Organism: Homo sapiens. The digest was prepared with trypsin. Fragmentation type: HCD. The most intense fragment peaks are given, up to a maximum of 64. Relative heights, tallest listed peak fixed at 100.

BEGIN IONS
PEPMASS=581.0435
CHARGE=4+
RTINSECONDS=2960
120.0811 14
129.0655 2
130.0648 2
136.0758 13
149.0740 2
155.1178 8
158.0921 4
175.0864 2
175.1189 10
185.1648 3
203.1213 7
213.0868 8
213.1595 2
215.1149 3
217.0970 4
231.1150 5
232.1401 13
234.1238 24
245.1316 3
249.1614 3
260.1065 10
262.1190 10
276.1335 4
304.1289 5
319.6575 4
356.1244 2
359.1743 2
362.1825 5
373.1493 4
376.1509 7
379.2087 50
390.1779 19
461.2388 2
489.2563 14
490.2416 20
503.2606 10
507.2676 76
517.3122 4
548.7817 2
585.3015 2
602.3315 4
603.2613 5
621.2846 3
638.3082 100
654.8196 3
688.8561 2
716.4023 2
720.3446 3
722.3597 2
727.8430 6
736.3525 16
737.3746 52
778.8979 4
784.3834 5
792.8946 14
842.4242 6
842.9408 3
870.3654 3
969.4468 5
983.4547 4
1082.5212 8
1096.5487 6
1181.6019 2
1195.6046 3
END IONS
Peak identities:
| m/z | ion |
|---|---|
| 175.1189 | y1 |
| 232.1401 | y2 |
| 379.2087 | y3 |
| 507.2676 | y4 |
| 638.3082 | y5 |
| 319.6575 | y5 2+ |
| 737.3746 | y6 |
| 727.8430 | y12 2+ |
| 262.1190 | b2 |
| 390.1779 | b3 |
| 503.2606 | b4 |
| 602.3315 | b5 |
| 1096.5487 | b9 |
| 548.7817 | b9 2+ |
| 654.8196 | b11 2+ |
| 736.3525 | b12 2+ |
| 792.8946 | b13 2+ |
| 842.4242 | b14 2+ |
| 158.0921 | y1-NH3 |
| 215.1149 | y2-NH3 |
| 489.2563 | y4-H2O |
| 490.2416 | y4-NH3 |
| 621.2846 | y5-NH3 |
| 720.3446 | y6-NH3 |
| 373.1493 | b3-NH3 |
| 585.3015 | b5-NH3 |
| 722.3597 | b6-NH3 |
| 784.3834 | b13-NH3 2+ |
| 234.1238 | a2 |
| 362.1825 | a3 |
| 185.1648 | int. IV-CO |
| 203.1213 | int. VM-CO |
| 213.0868 | int. DP |
| 213.1595 | int. IV |
| 231.1150 | int. VM |
| 260.1065 | int. MQ |
| 276.1335 | int. FQ |
| 359.1743 | int. VMQ |
| 376.1509 | int. PDY |
| 120.0811 | imm(F) |
| 136.0758 | imm(Y) |
Plausible peptides: {"NFQIVHKNDPDYIVMQFGR": "very high, 99%"}
PTMs: none | Formula: C105H157N29O29S | Precursor mass error: +1.1 ppm | Explained intensity: 87% | Bond coverage: 14 of 18 | Protein match: Tubby-related protein 3 (TULP3, O75386) | Species: Homo sapiens